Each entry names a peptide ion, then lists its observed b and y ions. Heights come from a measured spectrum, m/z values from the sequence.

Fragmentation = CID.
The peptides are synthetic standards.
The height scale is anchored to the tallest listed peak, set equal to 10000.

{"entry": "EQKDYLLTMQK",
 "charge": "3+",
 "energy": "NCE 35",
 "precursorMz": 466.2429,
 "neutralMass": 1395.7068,
 "productMz": [254.133, 310.675, 367.217, 389.193, 406.212, 445.735, 448.749, 496.258, 507.260, 570.310, 620.344, 777.378],
 "relInt": [1212, 3333, 606, 1515, 2424, 2122, 1212, 303, 10000, 606, 7578, 606],
 "ann": ["y4++", "y5++", "y6++", "b6++", "y3+", "b7++", "y7++", "b8++", "y4+", "y9++", "y5+", "b6+"]}

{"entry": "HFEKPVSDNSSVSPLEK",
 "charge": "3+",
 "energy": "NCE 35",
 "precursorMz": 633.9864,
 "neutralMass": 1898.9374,
 "productMz": [243.650, 271.640, 276.155, 285.135, 287.166, 320.166, 336.700, 369.700, 380.216, 389.239, 413.216, 414.177, 423.732, 470.730, 486.292, 527.751, 538.267, 542.272, 571.267, 573.324, 581.783, 614.783, 664.318, 672.393, 679.844, 707.833, 738.393, 743.891, 756.360, 759.425, 808.412, 812.902, 825.425, 846.457, 877.423, 881.947, 940.452, 960.500, 1054.495, 1075.527, 1162.559, 1358.680],
 "relInt": [1177, 392, 784, 3137, 392, 392, 392, 1960, 588, 392, 1177, 1177, 392, 2942, 3530, 1177, 588, 2549, 2549, 3530, 1372, 10000, 784, 2549, 2157, 1569, 1569, 1372, 980, 4509, 3333, 980, 980, 3726, 2354, 8037, 588, 3921, 392, 980, 1372, 784],
 "ann": ["y4++", "b4++", "y2+", "b2+", "y5++", "b5++", "y6++", "b6++", "y7++", "y3+", "b7++", "b3+", "y8++", "b8++", "y4+", "b9++", "y10++", "b4+", "b10++", "y5+", "y11++", "b11++", "b12++", "y6+", "y13++", "b13++", "b6+", "y14++", "b14++", "y7+", "y15++", "b15++", "b7+", "y8+", "b16++", "y16++", "b8+", "y9+", "b9+", "y10+", "y11+", "y13+"]}

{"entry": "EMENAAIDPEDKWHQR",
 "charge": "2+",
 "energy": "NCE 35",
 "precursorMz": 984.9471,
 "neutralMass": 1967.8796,
 "productMz": [440.236, 548.270, 575.213, 626.316, 646.250, 697.844, 733.363, 754.411, 759.334, 790.384, 854.906, 869.438, 874.361, 920.426, 998.480, 1095.533, 1210.560, 1215.483, 1323.644, 1394.681, 1529.658, 1666.717, 1794.775],
 "relInt": [300, 100, 300, 600, 500, 300, 200, 2200, 600, 600, 300, 500, 1100, 700, 100, 10000, 2400, 300, 700, 600, 100, 100, 100],
 "ann": ["y3+", "y8++", "b5+", "y4+", "b6+", "y11++", "y12++", "y5+", "b7+", "y13++", "y14++", "y6+", "b8+", "y15++", "y7+", "y8+", "y9+", "b11+", "y10+", "y11+", "b13+", "b14+", "b15+"]}

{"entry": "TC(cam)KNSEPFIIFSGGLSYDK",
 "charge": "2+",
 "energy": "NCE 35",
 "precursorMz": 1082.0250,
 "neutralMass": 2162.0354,
 "productMz": [390.181, 425.203, 487.235, 504.223, 512.235, 539.255, 543.777, 591.255, 600.319, 625.319, 669.332, 673.853, 682.341, 712.848, 720.298, 722.380, 739.362, 741.358, 817.351, 826.394, 830.417, 869.927, 887.438, 951.486, 964.419, 973.463, 1008.972, 1031.501, 1086.547, 1190.587, 1199.631, 1337.656, 1346.699, 1424.688, 1443.752, 1481.709, 1538.731, 1572.794, 1651.815, 1659.826, 1738.847, 1773.869, 1901.964],
 "relInt": [206, 412, 309, 412, 515, 103, 619, 412, 206, 928, 309, 206, 721, 206, 3093, 515, 1237, 412, 515, 2681, 309, 928, 3093, 2166, 619, 4226, 2371, 721, 309, 2062, 1134, 928, 515, 1031, 10000, 103, 206, 721, 309, 1237, 206, 1237, 206],
 "ann": ["b3+", "y3+", "y9++", "b4+", "y4+", "b9++", "y10++", "b5+", "y11++", "y5+", "b11++", "y12++", "y6+", "b12++", "b6+", "y13++", "y7+", "b13++", "b7+", "y8+", "y15++", "b16++", "y16++", "y17++", "b8+", "y9+", "b18++", "y18++", "y10+", "b10+", "y11+", "b11+", "y12+", "b12+", "y13+", "b13+", "b14+", "y14+", "b15+", "y15+", "b16+", "y16+", "y17+"]}

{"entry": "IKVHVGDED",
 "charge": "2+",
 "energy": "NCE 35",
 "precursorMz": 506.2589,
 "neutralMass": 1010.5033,
 "productMz": [239.660, 242.186, 263.087, 336.135, 341.255, 375.219, 378.114, 385.669, 435.136, 439.740, 449.717, 478.314, 534.204, 577.382, 634.404, 671.263, 749.430, 770.332, 878.473, 898.427],
 "relInt": [200, 2200, 1200, 400, 1200, 1100, 600, 2100, 4099, 7998, 3799, 4399, 2500, 7900, 1400, 2500, 2100, 10000, 400, 1100],
 "ann": ["b4++", "b2+", "y2+", "y6++", "b3+", "b7++", "y3+", "y7++", "y4+", "b8++", "y8++", "b4+", "y5+", "b5+", "b6+", "y6+", "b7+", "y7+", "b8+", "y8+"]}

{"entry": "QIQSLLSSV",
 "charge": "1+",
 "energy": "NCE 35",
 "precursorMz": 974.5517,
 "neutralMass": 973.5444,
 "productMz": [370.208, 405.234, 457.241, 518.318, 570.325, 605.350, 683.409, 733.409, 770.441, 857.473],
 "relInt": [800, 200, 600, 200, 3301, 700, 10000, 1801, 6499, 7798],
 "ann": ["b3+", "y4+", "b4+", "y5+", "b5+", "y6+", "b6+", "y7+", "b7+", "b8+"]}

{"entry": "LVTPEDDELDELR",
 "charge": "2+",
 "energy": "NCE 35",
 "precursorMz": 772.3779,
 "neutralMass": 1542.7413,
 "productMz": [288.203, 314.207, 417.246, 532.273, 615.778, 645.357, 655.330, 666.302, 715.836, 889.426, 1004.453, 1127.510, 1133.496, 1230.548, 1331.596],
 "relInt": [200, 700, 300, 300, 8599, 200, 100, 10000, 100, 300, 400, 100, 200, 3899, 1300],
 "ann": ["y2+", "b3+", "y3+", "y4+", "y10++", "y5+", "b6+", "y11++", "y12++", "y7+", "y8+", "b10+", "y9+", "y10+", "y11+"]}

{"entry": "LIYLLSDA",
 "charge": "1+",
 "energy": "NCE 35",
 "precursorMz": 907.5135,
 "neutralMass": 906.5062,
 "productMz": [390.239, 405.198, 503.323, 518.282, 616.407, 681.345, 703.439, 818.466],
 "relInt": [2900, 300, 6299, 1200, 9502, 2600, 4199, 10000],
 "ann": ["b3+", "y4+", "b4+", "y5+", "b5+", "y6+", "b6+", "b7+"]}

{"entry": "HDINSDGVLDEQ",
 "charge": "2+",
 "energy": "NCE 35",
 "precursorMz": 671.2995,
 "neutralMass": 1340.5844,
 "productMz": [276.119, 366.177, 391.146, 480.220, 504.230, 533.744, 567.252, 598.265, 603.298, 660.320, 682.279, 739.301, 775.347, 838.369, 862.379, 951.453, 976.422, 1066.480, 1195.523],
 "relInt": [500, 167, 1500, 833, 4500, 167, 667, 7500, 333, 667, 667, 333, 500, 6001, 667, 3833, 333, 1666, 10000],
 "ann": ["y2+", "b3+", "y3+", "b4+", "y4+", "b10++", "b5+", "b11++", "y5+", "y6+", "b6+", "b7+", "y7+", "b8+", "y8+", "b9+", "y9+", "b10+", "b11+"]}

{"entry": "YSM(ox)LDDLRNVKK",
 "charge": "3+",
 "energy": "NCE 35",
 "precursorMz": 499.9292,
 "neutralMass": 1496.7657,
 "productMz": [147.113, 244.663, 251.103, 374.276, 379.256, 398.138, 436.769, 488.319, 511.222, 550.825, 562.756, 612.290, 624.342, 626.249, 644.420, 667.858, 676.337, 741.276, 757.504, 854.360, 1223.573],
 "relInt": [400, 200, 800, 200, 10000, 600, 1000, 3101, 200, 1700, 300, 1000, 4800, 800, 300, 4299, 1200, 2800, 400, 200, 400],
 "ann": ["y1+", "y4++", "b2+", "y3+", "y6++", "b3+", "y7++", "y4+", "b4+", "y9++", "b9++", "b10++", "y10++", "b5+", "y5+", "y11++", "b11++", "b6+", "y6+", "b7+", "b10+"]}

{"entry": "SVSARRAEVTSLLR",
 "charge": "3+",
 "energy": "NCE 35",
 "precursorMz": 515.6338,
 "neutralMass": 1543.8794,
 "productMz": [175.119, 187.108, 201.147, 244.663, 274.140, 288.203, 329.193, 364.712, 401.287, 429.233, 444.761, 478.767, 488.319, 501.278, 522.812, 529.291, 572.807, 589.367, 600.862, 629.349, 636.381, 657.379, 679.897, 685.891, 688.435, 817.478, 888.515],
 "relInt": [2054, 685, 274, 137, 137, 411, 1644, 411, 685, 3835, 274, 274, 2466, 3289, 548, 274, 2739, 3013, 411, 10000, 2192, 274, 2054, 6440, 3425, 548, 685],
 "ann": ["y1+", "b2+", "y3++", "y4++", "b3+", "y2+", "b6++", "b7++", "y3+", "b8++", "y8++", "b9++", "y4+", "b5+", "y9++", "b10++", "b11++", "y5+", "y10++", "b12++", "y11++", "b6+", "y12++", "b13++", "y6+", "y7+", "y8+"]}

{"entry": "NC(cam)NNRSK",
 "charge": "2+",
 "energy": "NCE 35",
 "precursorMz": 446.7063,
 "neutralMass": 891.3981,
 "productMz": [147.113, 234.145, 275.081, 309.670, 330.138, 373.654, 389.685, 390.246, 503.167, 504.289, 618.332, 659.268, 746.300, 778.362],
 "relInt": [600, 1000, 3601, 1100, 200, 400, 10000, 4500, 300, 2100, 9399, 1600, 1801, 800],
 "ann": ["y1+", "y2+", "b2+", "y5++", "b5++", "b6++", "y6++", "y3+", "b4+", "y4+", "y5+", "b5+", "b6+", "y6+"]}